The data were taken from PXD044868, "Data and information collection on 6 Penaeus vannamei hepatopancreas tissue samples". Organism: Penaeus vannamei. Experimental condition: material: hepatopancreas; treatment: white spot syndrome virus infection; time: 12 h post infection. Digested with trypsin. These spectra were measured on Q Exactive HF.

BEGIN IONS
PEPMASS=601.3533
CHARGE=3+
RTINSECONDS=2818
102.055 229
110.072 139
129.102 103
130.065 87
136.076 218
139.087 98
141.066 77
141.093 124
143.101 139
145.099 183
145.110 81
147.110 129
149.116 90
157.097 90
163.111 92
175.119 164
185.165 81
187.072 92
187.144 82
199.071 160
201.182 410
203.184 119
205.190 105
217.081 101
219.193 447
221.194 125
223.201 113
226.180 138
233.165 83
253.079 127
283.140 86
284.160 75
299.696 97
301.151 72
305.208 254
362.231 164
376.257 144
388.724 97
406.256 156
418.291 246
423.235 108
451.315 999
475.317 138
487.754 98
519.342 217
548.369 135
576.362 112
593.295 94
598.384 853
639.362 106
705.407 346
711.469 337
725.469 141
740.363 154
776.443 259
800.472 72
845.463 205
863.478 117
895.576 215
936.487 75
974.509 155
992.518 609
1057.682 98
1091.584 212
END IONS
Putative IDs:
* [+304.2054]-TIGEASEVLFK[+304.2054] [confident]
Elemental formula: C68[13C]14H136N18[15N]2O24 | Explained intensity: 47% | Bonds covered: 10 of 10 | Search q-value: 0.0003 | Protein: VWFA domain-containing protein (C7M84_015309, A0A423SR00) | Neutral mass: 1801.038 Da | Order taken from the database: none
Annotated peaks:
102.055  imm. E
187.072  internal GE
199.071  internal SE-H2O
217.081  internal SE
299.696  y2++
406.256  b1+
451.315  y1+
519.342  b2+
548.369  a3+
576.362  b3+
598.384  y2+
705.407  b4+
711.469  y3+
776.443  b5+
845.463  b6-H2O+
863.478  b6+
974.509  b7-H2O+
992.518  b7+
1091.584  b8+